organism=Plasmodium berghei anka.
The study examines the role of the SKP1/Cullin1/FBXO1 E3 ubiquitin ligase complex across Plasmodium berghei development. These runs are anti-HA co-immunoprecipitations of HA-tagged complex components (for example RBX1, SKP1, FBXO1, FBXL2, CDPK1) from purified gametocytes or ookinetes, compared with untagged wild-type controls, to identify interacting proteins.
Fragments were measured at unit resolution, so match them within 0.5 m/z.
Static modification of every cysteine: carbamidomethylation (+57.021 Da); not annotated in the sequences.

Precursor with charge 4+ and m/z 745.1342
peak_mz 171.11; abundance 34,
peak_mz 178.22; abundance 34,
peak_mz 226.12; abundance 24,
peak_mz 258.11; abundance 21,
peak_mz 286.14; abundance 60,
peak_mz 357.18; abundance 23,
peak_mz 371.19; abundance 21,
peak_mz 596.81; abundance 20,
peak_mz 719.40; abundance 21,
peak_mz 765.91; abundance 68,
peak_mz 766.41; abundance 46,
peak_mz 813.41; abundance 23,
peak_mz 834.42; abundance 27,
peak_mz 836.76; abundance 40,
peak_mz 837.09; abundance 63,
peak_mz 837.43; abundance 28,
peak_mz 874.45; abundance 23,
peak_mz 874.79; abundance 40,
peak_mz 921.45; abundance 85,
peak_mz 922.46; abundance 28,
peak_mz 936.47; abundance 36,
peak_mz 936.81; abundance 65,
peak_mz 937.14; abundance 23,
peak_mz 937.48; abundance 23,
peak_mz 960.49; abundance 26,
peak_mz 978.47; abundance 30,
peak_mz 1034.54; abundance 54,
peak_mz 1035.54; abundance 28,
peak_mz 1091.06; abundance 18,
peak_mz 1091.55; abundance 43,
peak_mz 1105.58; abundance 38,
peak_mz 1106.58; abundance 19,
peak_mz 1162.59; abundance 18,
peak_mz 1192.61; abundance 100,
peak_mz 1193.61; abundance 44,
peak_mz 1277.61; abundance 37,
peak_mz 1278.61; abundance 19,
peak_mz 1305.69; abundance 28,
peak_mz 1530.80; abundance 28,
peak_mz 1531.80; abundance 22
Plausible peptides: unidentified
Neutral mass: 2976.508 Da